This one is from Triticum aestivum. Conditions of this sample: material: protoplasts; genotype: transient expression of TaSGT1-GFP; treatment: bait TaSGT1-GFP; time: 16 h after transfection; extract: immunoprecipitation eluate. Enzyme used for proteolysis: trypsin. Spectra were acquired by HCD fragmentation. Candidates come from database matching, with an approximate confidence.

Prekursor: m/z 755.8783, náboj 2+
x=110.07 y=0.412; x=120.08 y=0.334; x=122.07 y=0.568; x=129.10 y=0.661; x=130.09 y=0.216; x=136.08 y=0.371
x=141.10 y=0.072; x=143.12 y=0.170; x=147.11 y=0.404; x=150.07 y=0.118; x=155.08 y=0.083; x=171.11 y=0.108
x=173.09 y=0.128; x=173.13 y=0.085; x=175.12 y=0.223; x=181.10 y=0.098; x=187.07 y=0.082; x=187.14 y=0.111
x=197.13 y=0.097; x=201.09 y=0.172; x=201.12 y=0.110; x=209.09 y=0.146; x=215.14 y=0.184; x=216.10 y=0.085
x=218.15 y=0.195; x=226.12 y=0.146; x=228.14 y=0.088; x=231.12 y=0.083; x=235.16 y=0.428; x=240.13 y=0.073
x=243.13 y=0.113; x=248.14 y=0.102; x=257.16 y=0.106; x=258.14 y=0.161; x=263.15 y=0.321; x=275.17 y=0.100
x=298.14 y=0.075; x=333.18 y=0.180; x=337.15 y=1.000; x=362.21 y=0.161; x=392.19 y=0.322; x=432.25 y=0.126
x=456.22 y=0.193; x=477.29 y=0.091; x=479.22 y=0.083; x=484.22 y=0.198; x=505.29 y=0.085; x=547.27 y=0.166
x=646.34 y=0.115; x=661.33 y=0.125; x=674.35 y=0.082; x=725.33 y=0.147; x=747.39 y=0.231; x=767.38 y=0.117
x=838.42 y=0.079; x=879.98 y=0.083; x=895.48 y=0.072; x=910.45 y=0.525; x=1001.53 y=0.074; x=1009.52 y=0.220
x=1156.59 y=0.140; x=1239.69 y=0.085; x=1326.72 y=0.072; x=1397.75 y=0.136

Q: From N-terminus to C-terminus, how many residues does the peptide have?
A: 13 residues long.

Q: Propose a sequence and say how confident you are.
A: {"EPQFVYTVDVDAK": 0.99}

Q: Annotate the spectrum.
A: 147.11 [y(1)]; 218.15 [y(2)]; 333.18 [y(3)]; 432.25 [y(4)]; 547.27 [y(5)]; 646.34 [y(6)]; 747.39 [y(7)]; 910.45 [y(8)]; 1009.52 [y(9)]; 1156.59 [y(10)]; 129.10 [y(1)-H2O]; 130.09 [y(1)-NH3]; 201.12 [y(2)-NH3]; 209.09 [b(2)-H2O]; 337.15 [b(3)-H2O]; 484.22 [b(4)-H2O]; 479.22 [internal YTVD]; 120.08 [F immonium]; 136.08 [Y immonium]

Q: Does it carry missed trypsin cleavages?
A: No, none.

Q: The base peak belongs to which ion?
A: The ion b(3)-H2O gives the peak at m/z 337.15; it corresponds to the first 3 residues (EPQ), charge 1+ after loss of water.